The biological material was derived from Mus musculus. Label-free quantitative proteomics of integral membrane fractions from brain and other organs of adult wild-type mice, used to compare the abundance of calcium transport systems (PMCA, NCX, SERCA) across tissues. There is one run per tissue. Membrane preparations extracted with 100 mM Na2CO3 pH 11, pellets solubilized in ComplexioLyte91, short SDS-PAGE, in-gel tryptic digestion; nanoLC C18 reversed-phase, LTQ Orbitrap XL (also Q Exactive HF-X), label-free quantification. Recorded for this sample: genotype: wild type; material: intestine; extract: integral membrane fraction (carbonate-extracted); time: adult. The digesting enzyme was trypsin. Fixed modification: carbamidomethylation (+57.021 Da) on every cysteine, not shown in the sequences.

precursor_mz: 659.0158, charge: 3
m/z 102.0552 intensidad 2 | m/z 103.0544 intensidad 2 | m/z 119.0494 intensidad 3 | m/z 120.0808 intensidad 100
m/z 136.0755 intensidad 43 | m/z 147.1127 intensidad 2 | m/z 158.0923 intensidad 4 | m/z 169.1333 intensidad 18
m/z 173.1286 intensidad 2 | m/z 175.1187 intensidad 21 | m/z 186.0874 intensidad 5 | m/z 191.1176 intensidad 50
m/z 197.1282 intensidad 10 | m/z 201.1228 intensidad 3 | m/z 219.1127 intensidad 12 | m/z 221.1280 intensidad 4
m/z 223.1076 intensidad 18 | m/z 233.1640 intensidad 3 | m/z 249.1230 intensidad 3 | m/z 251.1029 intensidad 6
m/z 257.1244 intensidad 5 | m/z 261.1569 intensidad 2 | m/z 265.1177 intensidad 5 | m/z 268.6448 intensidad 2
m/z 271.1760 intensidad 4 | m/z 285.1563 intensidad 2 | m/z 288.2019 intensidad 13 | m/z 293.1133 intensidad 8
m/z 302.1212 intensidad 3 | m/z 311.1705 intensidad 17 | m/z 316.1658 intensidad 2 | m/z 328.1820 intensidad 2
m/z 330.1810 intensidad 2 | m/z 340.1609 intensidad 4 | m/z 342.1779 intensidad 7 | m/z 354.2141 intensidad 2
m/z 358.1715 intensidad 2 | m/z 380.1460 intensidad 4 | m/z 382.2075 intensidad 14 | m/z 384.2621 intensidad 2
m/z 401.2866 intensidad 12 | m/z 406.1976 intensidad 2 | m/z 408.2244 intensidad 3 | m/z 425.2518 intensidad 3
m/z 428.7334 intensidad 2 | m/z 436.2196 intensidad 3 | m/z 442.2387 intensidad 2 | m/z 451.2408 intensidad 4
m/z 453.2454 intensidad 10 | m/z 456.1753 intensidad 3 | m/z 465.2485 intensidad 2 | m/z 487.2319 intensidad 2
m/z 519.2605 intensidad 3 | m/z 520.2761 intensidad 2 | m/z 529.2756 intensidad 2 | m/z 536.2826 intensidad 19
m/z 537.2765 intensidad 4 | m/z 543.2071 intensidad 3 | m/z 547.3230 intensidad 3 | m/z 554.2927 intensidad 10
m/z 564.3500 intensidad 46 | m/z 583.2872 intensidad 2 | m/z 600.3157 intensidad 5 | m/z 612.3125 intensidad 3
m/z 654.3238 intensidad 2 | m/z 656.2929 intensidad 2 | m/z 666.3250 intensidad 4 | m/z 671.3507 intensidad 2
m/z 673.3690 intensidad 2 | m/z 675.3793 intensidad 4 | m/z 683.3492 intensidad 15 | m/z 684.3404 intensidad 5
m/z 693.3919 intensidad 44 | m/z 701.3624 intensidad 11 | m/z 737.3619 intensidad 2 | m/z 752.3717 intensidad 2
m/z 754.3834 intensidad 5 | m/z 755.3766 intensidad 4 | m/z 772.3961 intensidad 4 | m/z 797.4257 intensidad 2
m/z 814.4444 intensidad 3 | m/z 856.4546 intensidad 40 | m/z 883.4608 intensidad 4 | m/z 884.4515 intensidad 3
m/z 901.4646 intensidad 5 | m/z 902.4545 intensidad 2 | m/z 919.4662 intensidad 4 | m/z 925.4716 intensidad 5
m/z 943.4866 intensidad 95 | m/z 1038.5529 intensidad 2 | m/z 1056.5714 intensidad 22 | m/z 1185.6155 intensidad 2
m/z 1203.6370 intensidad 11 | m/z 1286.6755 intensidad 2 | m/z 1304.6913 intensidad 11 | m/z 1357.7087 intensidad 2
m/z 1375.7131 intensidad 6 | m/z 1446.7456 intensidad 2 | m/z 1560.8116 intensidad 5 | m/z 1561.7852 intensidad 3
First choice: AFPVNAATFLSYEYLLR (99%)
Mods: none
Chemical formula: C95H139N21O25
Monoisotopic mass: 1974.0251 Da
Precursor error: +0.2 ppm
Bond coverage: 15 of 16
Protein match: Solute carrier family 25 member 45 (Slc25a45, Q8CFJ7)
Protein positions: 269-285
Precursor neutral mass: 1974.026 Da
Marked peaks:
ion	m/z
Imm-E	102.0552
Imm-F	120.0808
Imm-Y	136.0755
y1-NH3	158.0923
int PV-CO	169.1333
int LS-CO	173.1286
y1	175.1187
int NA	186.0874
a2	191.1176
int PV	197.1282
int LS	201.1228
b2	219.1127
int TF-CO	221.1280
int SY-CO	223.1076
int FL-CO	233.1640
int TF	249.1230
int SY	251.1029
int NAA	257.1244
int FL	261.1569
int YE-CO	265.1177
y2-NH3	271.1760
int VNA	285.1563
y2	288.2019
int YE	293.1133
int PVN	311.1705
b3	316.1658
int NAAT	358.1715
int SYE	380.1460
int PVNA	382.2075
y3-NH3	384.2621
y3	401.2866
int EYL	406.1976
y6(2+)	428.7334
int PVNAA	453.2454
int YEY	456.1753
y8-NH3(2+)	520.2761
b5	529.2756
int SYEY	543.2071
y4-NH3	547.3230
int PVNAAT	554.2927
y4	564.3500
b6-NH3	583.2872
b6	600.3157
b7-NH3	654.3238
b7	671.3507
y5-H2O	675.3793
y5	693.3919
b8-H2O	754.3834
b8-NH3	755.3766
b8	772.3961
y6	856.4546
b9	919.4662
y7-H2O	925.4716
y7	943.4866
y8-H2O	1038.5529
y8	1056.5714
y9	1203.6370
y10-H2O	1286.6755
y10	1304.6913
y11-H2O	1357.7087
y11	1375.7131
y13	1560.8116